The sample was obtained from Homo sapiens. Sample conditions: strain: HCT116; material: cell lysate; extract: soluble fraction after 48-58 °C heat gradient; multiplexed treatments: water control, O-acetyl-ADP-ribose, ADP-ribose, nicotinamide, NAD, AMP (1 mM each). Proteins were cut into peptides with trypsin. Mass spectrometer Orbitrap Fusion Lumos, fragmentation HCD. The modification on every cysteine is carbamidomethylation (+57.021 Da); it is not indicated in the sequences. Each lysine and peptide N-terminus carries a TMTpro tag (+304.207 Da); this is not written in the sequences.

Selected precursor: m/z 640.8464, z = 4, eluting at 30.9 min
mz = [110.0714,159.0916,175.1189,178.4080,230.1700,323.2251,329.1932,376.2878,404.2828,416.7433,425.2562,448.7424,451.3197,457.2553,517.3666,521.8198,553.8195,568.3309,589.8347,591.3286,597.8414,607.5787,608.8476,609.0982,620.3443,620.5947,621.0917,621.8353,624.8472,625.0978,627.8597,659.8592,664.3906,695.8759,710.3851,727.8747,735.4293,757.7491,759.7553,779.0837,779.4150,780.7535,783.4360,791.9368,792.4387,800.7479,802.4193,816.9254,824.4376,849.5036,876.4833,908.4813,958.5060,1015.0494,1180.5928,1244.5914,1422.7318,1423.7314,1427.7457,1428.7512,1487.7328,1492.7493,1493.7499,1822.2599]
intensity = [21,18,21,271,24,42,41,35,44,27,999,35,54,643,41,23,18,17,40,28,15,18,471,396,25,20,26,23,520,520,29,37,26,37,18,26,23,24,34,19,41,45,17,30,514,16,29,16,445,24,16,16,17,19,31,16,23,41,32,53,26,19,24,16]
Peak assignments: 175.12 (y1); 329.19 (y3); 376.29 (a1); 404.28 (b1); 425.26 (y8-64^2); 448.74 (y8-17^2); 457.26 (y8^2); 517.37 (b2); 553.82 (b7^2); 568.33 (y5-64); 589.83 (y11-64^2); 621.84 (y11^2); 624.85 (p-64^4); 625.10 (p-64^4 13C); 659.86 (b9^2); 695.88 (y13-64^2); 710.39 (b10^2); 727.87 (y13^2); 824.44 (b12^2); 849.50 (y8-64); 908.48 (b14^2)
Proposed peptide: VLM(ox)ATNRPDTLDPALM(ox)RPGR (confidence 99%)
Theoretical neutral mass: 2559.3586 Da | Error: -0.8 ppm | Intensity explained: 57% | Backbone bonds with an ion: 9 of 19